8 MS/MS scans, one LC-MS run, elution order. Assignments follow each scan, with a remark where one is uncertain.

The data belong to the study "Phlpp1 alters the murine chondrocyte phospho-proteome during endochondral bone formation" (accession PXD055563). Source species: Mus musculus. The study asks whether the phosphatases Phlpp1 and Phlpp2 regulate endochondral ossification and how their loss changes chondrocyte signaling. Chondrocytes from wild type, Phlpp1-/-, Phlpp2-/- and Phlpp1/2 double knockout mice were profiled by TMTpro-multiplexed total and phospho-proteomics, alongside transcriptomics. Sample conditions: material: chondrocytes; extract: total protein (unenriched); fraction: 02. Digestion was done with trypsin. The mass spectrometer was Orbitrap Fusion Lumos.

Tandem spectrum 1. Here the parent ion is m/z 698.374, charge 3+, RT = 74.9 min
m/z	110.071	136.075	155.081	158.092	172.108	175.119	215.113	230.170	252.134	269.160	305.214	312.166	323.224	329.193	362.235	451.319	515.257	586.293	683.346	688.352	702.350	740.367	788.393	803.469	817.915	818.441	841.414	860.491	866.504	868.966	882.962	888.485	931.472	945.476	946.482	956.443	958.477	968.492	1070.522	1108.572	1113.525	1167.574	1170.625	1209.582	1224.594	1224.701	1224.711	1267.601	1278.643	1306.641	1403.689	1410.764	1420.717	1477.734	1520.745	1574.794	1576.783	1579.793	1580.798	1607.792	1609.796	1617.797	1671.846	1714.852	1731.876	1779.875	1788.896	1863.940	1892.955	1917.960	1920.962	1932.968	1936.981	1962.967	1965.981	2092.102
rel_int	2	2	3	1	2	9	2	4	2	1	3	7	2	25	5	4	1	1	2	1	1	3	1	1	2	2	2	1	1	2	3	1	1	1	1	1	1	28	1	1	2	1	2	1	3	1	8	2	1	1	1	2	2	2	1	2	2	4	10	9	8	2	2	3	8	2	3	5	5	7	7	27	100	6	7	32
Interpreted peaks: none made
Top candidate: unknown

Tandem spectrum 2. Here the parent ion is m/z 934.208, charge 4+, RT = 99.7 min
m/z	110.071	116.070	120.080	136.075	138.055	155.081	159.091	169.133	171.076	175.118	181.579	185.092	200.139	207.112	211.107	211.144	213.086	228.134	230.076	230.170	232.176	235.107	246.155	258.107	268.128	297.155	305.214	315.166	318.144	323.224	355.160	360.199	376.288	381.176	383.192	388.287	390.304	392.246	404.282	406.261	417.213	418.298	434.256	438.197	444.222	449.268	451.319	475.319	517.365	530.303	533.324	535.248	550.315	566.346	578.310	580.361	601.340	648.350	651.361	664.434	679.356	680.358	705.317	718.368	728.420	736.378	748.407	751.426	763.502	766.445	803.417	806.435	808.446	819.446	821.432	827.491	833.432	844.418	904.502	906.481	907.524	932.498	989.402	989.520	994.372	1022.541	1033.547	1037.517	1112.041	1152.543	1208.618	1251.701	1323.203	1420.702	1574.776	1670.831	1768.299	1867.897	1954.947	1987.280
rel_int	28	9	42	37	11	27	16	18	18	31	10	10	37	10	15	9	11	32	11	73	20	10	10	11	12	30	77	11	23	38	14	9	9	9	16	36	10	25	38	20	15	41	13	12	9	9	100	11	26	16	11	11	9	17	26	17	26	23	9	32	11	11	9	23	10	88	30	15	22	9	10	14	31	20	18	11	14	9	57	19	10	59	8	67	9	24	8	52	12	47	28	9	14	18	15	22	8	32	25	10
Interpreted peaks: 175.118 [y1 +R] | 360.199 [y3 +GQ] | 530.303 [y5 +GL] | 601.340 [y6 +A] | 748.407 [y7 +F] | 819.446 [y8 +A] | 906.481 [y9 +S] | 1037.517 [y10 +M] | 1152.543 [y11 +D] | 392.246 [b1 +(+304.21)-S] | 449.268 [b2 +G] | 578.310 [b3 +E] | 679.356 [b4 +T] | 736.378 [b5 +G] | 833.432 [b6 +P] | 932.498 [b7 +V] | 989.520 [b8 +G] | 550.315 [a3] | 651.361 [a4] | 904.502 [a7] | 228.134 [int(GLG)] | 258.107 [int(P(+15.99)GS)] | 268.128 [int(P(+15.99)GP)] | 355.160 [int(SP(+15.99)GP)] | 381.176 [int(P(+15.99)GPP(+15.99))] | 383.192 [int(VGP(+15.99)P(+15.99))] | 438.197 [int(P(+15.99)GPP(+15.99)G)] | 535.248 [int(P(+15.99)GPP(+15.99)GP)] | 120.080 [Imm-F] | 305.214 [intact tag]
Top candidate: (+304.21)-SGETGPVGP(+15.99)P(+15.99)GSP(+15.99)GPP(+15.99)GPPGPPGP(+15.99)GIDMSAFAGLGQR
Confidence: outside chance, 10%
Lower-ranked matches: (+304.21)-SGETGPVGP(+15.99)P(+15.99)GSP(+15.99)GPPGPP(+15.99)GPPGP(+15.99)GIDMSAFAGLGQR (outside chance, 10%); (+304.21)-SGETGPVGP(+15.99)P(+15.99)GSP(+15.99)GPPGPPGPP(+15.99)GP(+15.99)GIDMSAFAGLGQR (outside chance, 10%); (+304.21)-SGETGPVGPP(+15.99)GSP(+15.99)GP(+15.99)P(+15.99)GPPGPPGP(+15.99)GIDMSAFAGLGQR (outside chance, 10%); none of these (uncertain, 60%)
The doubt is over which residue is modified.

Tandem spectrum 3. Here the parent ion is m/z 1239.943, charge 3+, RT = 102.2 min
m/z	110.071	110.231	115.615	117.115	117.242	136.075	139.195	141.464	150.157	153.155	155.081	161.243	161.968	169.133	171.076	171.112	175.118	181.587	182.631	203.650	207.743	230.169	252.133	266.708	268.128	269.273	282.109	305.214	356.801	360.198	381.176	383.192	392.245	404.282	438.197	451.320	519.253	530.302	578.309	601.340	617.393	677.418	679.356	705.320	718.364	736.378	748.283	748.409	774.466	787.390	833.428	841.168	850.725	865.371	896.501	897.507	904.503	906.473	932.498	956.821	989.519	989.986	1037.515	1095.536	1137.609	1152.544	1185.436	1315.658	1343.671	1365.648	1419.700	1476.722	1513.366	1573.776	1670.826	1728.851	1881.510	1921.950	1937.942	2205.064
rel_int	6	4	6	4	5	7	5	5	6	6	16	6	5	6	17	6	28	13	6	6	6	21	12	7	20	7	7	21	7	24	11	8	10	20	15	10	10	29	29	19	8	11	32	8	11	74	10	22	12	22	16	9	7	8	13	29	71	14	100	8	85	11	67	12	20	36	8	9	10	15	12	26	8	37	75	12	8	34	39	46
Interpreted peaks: 175.118 [y1 +R] | 360.198 [y3 +GQ] | 530.302 [y5 +GL] | 601.340 [y6 +A] | 748.409 [y7 +F] | 906.473 [y9 +SA] | 1037.515 [y10 +M] | 1152.544 [y11 +D] | 1419.700 [y14 +PGI] | 1476.722 [y15 +G] | 1573.776 [y16 +P] | 787.390 [y16 2+] | 1670.826 [y17 +P] | 1921.950 [y20 +PPG] | 989.986 [y21 2+ +G] | 2205.064 [y23 +P(+15.99)P(+15.99)] | 392.245 [b1 +(+304.21)-S] | 578.309 [b3 +GE] | 679.356 [b4 +T] | 736.378 [b5 +G] | 833.428 [b6 +P] | 932.498 [b7 +V] | 989.519 [b8 +G] | 1343.671 [b12] | 718.364 [b5-H2O] | 904.503 [a7] | 155.081 [int(GP)] | 171.076 [int(P(+15.99)G)] | 171.112 [int(GI)] | 252.133 [int(GPP)] | 268.128 [int(GPP(+15.99))] | 381.176 [int(P(+15.99)P(+15.99)GP)] | 383.192 [int(PGID)] | 519.253 [int(P(+15.99)GPPGP)] | 305.214 [intact tag]
Top candidate: (+304.21)-SGETGPVGPP(+15.99)GSP(+15.99)GP(+15.99)P(+15.99)GPPGPPGPGIDMSAFAGLGQR
Confidence: uncertain, 55%
Lower-ranked matches: (+304.21)-SGETGPVGP(+15.99)PGSP(+15.99)GPP(+15.99)GPP(+15.99)GPPGPGIDMSAFAGLGQR (outside chance, 10%); none of these (outside chance, 35%)
The doubt is over which residue is modified.

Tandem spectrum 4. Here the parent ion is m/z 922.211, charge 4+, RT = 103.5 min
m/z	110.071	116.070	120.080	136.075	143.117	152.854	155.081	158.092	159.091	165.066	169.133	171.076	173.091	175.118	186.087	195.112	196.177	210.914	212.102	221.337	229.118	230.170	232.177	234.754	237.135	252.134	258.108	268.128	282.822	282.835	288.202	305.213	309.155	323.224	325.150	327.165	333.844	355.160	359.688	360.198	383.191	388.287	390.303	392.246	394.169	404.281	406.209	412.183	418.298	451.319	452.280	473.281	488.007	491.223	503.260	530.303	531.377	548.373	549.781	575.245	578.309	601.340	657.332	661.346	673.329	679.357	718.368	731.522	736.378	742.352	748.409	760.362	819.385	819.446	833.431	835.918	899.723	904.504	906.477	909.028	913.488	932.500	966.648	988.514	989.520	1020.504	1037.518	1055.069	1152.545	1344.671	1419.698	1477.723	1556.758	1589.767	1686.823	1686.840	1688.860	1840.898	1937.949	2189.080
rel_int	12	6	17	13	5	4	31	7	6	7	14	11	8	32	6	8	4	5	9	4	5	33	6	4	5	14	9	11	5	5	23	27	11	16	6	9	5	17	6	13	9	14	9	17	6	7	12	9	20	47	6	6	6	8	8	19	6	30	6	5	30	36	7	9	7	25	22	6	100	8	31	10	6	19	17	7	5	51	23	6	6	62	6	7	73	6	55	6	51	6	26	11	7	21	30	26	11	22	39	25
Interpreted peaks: 175.118 [y1 +R] | 360.198 [y3 +GQ] | 473.281 [y4 +L] | 530.303 [y5 +G] | 601.340 [y6 +A] | 748.409 [y7 +F] | 819.446 [y8 +A] | 906.477 [y9 +S] | 1037.518 [y10 +M] | 1152.545 [y11 +D] | 1419.698 [y14 +PGI] | 1589.767 [y16 +P(+15.99)G] | 1686.823 [y17 +P] | 1840.898 [y19 +PG] | 1937.949 [y20 +P] | 2189.080 [y23 +PPG] | 392.246 [b1 +(+304.21)-S] | 578.309 [b3 +GE] | 679.357 [b4 +T] | 736.378 [b5 +G] | 833.431 [b6 +P] | 932.500 [b7 +V] | 989.520 [b8 +G] | 158.092 [y1-NH3] | 661.346 [b4-H2O] | 718.368 [b5-H2O] | 904.504 [a7] | 155.081 [int(GP)] | 171.076 [int(P(+15.99)G)] | 186.087 [int(GQ)] | 195.112 [int(PP)] | 212.102 [int(GPG)] | 229.118 [int(ID)] | 252.134 [int(GPP)] | 258.108 [int(GSP(+15.99))] | 268.128 [int(P(+15.99)GP)] | 309.155 [int(GPPG)] | 325.150 [int(GPP(+15.99)G)] | 355.160 [int(PGSP(+15.99))] | 383.191 [int(PGID)] | 406.209 [int(PGPPG)] | 412.183 [int(PGSP(+15.99)G)] | 503.260 [int(PPGPPG)] | 120.080 [Imm-F] | 305.213 [intact tag]
Top candidate: (+304.21)-SGETGPVGPPGSP(+15.99)GPPGPPGPP(+15.99)GPGIDMSAFAGLGQR
Confidence: outside chance, 15%
Lower-ranked matches: (+304.21)-SGETGPVGPP(+15.99)GSPGPPGPPGPP(+15.99)GPGIDMSAFAGLGQR (outside chance, 15%); (+304.21)-SGETGPVGPPGSPGPP(+15.99)GPPGPP(+15.99)GPGIDMSAFAGLGQR (outside chance, 10%); (+304.21)-SGETGPVGPP(+15.99)GSPGPPGPP(+15.99)GPPGPGIDMSAFAGLGQR (outside chance, 5%); none of these (uncertain, 55%)
The doubt is over which residue is modified.

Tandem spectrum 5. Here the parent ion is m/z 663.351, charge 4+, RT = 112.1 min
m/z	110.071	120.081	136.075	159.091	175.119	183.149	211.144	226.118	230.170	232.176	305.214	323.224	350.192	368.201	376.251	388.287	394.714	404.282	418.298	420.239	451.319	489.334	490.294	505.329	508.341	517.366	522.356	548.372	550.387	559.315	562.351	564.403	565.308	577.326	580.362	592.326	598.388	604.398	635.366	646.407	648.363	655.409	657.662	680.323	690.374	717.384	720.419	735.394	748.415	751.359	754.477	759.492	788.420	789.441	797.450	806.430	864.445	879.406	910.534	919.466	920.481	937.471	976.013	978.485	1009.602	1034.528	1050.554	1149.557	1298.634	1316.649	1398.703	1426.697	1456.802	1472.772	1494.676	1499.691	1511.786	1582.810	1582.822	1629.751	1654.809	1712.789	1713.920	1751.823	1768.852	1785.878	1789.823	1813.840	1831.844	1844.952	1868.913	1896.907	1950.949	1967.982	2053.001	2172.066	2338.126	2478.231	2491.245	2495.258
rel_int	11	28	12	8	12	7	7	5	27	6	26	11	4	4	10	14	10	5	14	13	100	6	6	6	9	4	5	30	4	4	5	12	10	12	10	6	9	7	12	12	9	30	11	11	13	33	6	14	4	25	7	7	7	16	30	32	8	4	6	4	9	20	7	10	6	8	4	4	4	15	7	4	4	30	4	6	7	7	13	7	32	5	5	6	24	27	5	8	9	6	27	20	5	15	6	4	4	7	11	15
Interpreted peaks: 451.319 [y1 +K(+304.21)] | 598.388 [y2 +F] | 655.409 [y3 +G] | 754.477 [y4 +V] | 1149.557 [y7 +D(+37.95)NQ] | 1472.772 [y10 +PLL] | 1713.920 [y12 +LQ] | 1844.952 [y13 +M] | 376.251 [b1 +(+304.21)-A] | 490.294 [b3 +GG] | 577.326 [b4 +S] | 648.363 [b5 +A] | 735.394 [b6 +S] | 806.430 [b7 +A] | 937.471 [b8 +M] | 1050.554 [b9 +L] | 1654.809 [b14] | 1768.852 [b15 +N] | 1896.907 [b16 +Q] | 2053.001 [b18 +VG] | 1582.822 [y11-H2O] | 559.315 [b4-H2O] | 717.384 [b6-H2O] | 788.420 [b7-H2O] | 919.466 [b8-H2O] | 1751.823 [b15-NH3] | 1868.913 [a16] | 120.081 [Imm-F] | 305.214 [intact tag]
Top candidate: (+304.21)-AGGSASAMLQPLLDNQVGFK(+304.21), carrying a calcium ion in place of two protons (+37.947 Da) at an undetermined site
Confidence: probable, 90%
Lower-ranked matches: n/a

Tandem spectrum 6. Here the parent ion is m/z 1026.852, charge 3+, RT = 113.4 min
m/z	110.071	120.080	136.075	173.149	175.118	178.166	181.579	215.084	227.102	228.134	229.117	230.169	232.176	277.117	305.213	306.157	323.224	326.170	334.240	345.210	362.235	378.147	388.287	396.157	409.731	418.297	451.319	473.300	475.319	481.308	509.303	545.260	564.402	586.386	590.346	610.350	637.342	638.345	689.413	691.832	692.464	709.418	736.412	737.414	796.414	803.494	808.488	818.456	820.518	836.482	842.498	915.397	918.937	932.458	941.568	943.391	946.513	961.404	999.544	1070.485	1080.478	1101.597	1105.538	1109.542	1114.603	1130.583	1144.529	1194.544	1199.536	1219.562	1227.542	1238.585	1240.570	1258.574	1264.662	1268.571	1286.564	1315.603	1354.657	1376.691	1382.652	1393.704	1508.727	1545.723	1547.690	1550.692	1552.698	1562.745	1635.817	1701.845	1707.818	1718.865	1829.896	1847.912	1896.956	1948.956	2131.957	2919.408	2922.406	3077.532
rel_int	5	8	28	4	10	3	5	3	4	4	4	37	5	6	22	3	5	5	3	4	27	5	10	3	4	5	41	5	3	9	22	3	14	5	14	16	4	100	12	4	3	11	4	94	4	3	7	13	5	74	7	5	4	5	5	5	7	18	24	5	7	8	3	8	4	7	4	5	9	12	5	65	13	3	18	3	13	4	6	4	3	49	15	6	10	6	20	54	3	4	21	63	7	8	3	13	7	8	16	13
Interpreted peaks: none made
Top candidate: unassigned

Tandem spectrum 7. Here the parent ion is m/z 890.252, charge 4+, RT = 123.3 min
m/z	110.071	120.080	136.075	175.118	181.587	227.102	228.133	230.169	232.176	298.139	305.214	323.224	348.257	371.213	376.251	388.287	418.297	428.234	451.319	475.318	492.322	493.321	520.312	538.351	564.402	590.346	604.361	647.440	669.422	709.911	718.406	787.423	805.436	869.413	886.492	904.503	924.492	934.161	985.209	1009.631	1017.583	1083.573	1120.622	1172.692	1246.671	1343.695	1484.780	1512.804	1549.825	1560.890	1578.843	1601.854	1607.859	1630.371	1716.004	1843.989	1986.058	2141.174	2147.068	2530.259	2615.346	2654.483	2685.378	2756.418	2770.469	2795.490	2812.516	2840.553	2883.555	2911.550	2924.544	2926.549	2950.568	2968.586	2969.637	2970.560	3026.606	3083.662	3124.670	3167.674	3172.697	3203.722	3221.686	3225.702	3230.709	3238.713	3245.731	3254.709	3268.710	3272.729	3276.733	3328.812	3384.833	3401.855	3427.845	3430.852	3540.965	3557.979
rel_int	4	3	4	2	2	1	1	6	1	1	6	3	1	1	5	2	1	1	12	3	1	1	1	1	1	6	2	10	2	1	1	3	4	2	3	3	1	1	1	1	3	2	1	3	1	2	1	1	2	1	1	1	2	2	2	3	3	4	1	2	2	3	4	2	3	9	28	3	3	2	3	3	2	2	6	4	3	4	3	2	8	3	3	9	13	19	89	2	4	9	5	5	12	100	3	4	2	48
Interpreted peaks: none made
Top candidate: unidentified

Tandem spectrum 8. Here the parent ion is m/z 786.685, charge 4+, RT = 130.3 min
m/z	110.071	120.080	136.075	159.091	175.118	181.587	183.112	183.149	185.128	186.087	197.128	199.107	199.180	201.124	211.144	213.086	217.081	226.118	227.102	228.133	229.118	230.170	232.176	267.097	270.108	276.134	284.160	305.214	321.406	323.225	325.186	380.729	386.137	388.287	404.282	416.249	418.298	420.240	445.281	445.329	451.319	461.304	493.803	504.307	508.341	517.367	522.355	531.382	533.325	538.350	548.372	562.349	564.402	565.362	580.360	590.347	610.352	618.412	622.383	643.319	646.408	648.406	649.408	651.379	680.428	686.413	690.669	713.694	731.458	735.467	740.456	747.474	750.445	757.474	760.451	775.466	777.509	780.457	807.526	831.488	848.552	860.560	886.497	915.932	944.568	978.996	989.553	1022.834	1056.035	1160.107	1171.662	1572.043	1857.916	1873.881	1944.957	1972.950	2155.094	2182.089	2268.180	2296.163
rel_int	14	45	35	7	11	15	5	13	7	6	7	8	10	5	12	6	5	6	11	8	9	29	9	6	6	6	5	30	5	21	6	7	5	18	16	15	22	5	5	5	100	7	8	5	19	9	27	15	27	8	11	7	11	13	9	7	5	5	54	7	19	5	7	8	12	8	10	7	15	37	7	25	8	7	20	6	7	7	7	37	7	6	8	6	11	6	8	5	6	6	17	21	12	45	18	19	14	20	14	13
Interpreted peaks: 451.319 [y1 +K(+304.21)] | 565.362 [y2 +N] | 622.383 [y3 +G] | 735.467 [y4 +L] | 848.552 [y5 +I] | 404.282 [b1 +(+304.21)-V] | 533.325 [b2 +E] | 646.408 [b3 +L] | 760.451 [b4 +N] | 831.488 [b5 +A] | 944.568 [b6 +L] | 1873.881 [b14] | 1972.950 [b15 +V] | 2296.163 [b18 +PIL] | 618.412 [a3] | 1944.957 [a15] | 2268.180 [a18] | 305.214 [intact tag]
Top candidate: (+304.21)-VELNALMTDETISNVPILILGNK(+304.21), carrying a calcium ion in place of two protons (+37.947 Da) at an undetermined site
Confidence: probable, 90%
Lower-ranked matches: n/a